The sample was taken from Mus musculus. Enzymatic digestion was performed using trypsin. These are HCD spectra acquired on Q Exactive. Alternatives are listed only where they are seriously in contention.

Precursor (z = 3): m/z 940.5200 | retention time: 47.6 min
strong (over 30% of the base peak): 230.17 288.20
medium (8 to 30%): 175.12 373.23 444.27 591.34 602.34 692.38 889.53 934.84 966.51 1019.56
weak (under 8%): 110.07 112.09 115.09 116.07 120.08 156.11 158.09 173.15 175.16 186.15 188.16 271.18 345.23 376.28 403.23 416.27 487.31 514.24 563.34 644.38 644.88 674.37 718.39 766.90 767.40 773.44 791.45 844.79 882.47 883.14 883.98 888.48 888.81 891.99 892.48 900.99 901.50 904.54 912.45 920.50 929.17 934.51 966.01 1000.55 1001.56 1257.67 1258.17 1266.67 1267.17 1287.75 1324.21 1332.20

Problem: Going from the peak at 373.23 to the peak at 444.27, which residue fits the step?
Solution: The match is alanine (A): gap 71.04, residue mass 71.04.

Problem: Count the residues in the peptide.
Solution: It has 20 residues.

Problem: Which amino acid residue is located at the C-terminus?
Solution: Arginine, i.e. R.

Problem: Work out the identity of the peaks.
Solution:
  175.12 y1 +R
  288.20 y2 +L
  403.23 y3 +D
  889.53 y5 +K[TMT6plex]E
  1287.75 y9
  644.38 y9^2
  900.99 y13^2
  373.23 b1 +[TMT6plex]-E[Methyl]
  444.27 b2 +A
  591.34 b3 +F
  692.38 b4 +T
  791.45 b5 +V
  904.54 b6 +I
  1019.56 b7 +D
  766.90 b11^2
  966.01 b15^2
  1266.67 b18^2 +K[TMT6plex]ED
  158.09 y1-NH3
  271.18 y2-NH3
  891.99 y13-H2O^2
  892.48 y13-NH3^2
  674.37 b4-H2O
  773.44 b5-H2O
  1001.56 b7-H2O
  1257.67 b18-H2O^2
  1258.17 b18-NH3^2
  345.23 a1
  416.27 a2
  563.34 a3
  934.51 parent-H2O^3
  934.84 parent-NH3^3
  487.31 int K[TMT6plex]E
  514.24 int DQNR
  602.34 int DK[TMT6plex]E
  112.09 immonium R-NH3
  120.08 immonium F
  230.17 whole tag
  644.88 y9^2 13C
  767.40 b11^2 13C
  901.50 y13^2 13C
  966.51 b15^2 13C
  1267.17 b18^2 13C

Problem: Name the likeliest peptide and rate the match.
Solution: [TMT6plex]-E[Methyl]AFTVIDQNRDGIIDK[TMT6plex]EDLR (0.90)

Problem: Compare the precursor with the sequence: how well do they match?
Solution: The calculated m/z comes out at 940.5150, for an error of +5.4 ppm.

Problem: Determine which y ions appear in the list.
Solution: y1, y2, y3, y5, y9 and y13.

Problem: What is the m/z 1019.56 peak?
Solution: The signal at m/z 1019.56 is annotated b7: the first 7 residues (EAFTVID), charge 1+.